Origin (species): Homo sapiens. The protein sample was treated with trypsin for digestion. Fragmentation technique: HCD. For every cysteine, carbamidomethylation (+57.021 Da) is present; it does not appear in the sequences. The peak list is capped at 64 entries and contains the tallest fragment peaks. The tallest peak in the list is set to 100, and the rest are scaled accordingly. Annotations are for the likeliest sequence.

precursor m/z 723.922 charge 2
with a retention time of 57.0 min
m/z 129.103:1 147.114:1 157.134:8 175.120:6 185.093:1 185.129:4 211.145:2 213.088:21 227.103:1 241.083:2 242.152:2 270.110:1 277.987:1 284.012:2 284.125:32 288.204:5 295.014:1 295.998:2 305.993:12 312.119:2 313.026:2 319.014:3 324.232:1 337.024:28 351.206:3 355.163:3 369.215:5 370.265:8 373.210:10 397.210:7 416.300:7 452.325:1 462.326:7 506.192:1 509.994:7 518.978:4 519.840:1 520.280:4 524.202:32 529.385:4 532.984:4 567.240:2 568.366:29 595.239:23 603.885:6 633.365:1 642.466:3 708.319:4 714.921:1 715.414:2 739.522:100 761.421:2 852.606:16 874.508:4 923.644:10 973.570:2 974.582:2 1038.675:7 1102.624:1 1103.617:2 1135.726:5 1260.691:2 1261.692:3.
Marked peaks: 157.134 = int. AL-CO, 175.120 = y1+, 185.129 = int. AL, 211.145 = int. LP, 213.088 = a2+, 241.083 = b2+, 284.125 = a3+, 288.204 = y2+, 312.119 = b3+, 324.232 = int. LPL, 355.163 = int. APDA, 370.265 = y6++, 397.210 = int. PDAL, 416.300 = y3+, 452.325 = int. PLLK, 462.326 = y8++, 506.192 = b5-H2O+, 519.840 = y9++, 524.202 = b5+, 529.385 = y4+, 567.240 = a6+, 568.366 = y10++, 595.239 = b6+, 603.885 = y11++, 642.466 = y5+, 708.319 = b7+, 714.921 = precursor-H2O++, 715.414 = precursor-NH3++, 739.522 = y6+, 852.606 = y7+, 923.644 = y8+, 1038.675 = y9+, 1135.726 = y10+
Proposed sequence: (-17.03)-QEAPDALPLLKIR
Est. probability: 0.99
Lower-ranked matches: none close
Formula: C66H111N17O19
Species: Homo sapiens
Precursor neutral mass: 1445.829 Da
Order taken from the database: Q1-E2